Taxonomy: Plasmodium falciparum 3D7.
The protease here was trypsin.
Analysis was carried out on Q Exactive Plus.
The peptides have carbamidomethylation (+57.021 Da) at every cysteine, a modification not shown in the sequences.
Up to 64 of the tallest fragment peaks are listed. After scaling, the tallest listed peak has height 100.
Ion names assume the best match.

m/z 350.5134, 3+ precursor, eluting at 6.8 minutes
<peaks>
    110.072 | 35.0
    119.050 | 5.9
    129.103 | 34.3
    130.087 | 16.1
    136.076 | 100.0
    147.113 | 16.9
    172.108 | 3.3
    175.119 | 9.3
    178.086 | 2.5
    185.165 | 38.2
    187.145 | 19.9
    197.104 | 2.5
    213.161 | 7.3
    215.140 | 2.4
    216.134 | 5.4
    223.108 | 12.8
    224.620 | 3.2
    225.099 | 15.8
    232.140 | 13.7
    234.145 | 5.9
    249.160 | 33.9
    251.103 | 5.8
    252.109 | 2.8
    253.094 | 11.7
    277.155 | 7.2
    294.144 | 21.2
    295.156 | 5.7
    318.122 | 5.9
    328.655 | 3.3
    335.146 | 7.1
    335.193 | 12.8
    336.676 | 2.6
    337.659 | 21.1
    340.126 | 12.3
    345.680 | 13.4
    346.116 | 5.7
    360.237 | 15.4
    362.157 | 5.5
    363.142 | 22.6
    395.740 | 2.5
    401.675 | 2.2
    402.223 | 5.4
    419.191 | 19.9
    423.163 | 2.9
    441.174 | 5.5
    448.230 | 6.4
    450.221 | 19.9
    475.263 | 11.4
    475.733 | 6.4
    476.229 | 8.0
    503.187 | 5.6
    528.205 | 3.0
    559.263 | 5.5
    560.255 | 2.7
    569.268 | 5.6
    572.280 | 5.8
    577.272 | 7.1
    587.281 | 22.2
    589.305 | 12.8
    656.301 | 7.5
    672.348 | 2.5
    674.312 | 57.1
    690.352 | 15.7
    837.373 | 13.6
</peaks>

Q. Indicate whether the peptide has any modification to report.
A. The answer is no.

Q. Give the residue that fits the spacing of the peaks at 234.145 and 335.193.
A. The observed gap, 101.048, agrees with the residue mass of threonine (T), 101.048.

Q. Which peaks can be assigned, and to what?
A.
147.113	y1 +K
234.145	y2 +S
335.193	y3 +T
450.221	y4 +D
587.281	y5 +H
294.144	y5 2+
674.312	y6 +S
337.659	y6 2+
837.373	y7 +Y
419.191	y7 2+
475.733	y8 2+ +L
213.161	b2 +VL
129.103	y1-H2O
130.087	y1-NH3
216.134	y2-H2O
569.268	y5-H2O
656.301	y6-H2O
328.655	y6-H2O 2+
185.165	a2
197.104	int SH-CO
223.108	int YS-CO
225.099	int SH
249.160	int LY-CO
251.103	int YS
253.094	int HD
277.155	int LY
340.126	int SHD
441.174	int SHDT
503.187	int YSHD
110.072	immonium H
136.076	immonium Y

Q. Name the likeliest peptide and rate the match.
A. VLYSHDTSK
Confidence: 0.99
Probably mixed in: QNHITITNDKGR (4+), giving y1 175.119, y2 232.140, y3 360.237, y4 475.263, y5 589.305, y6 690.352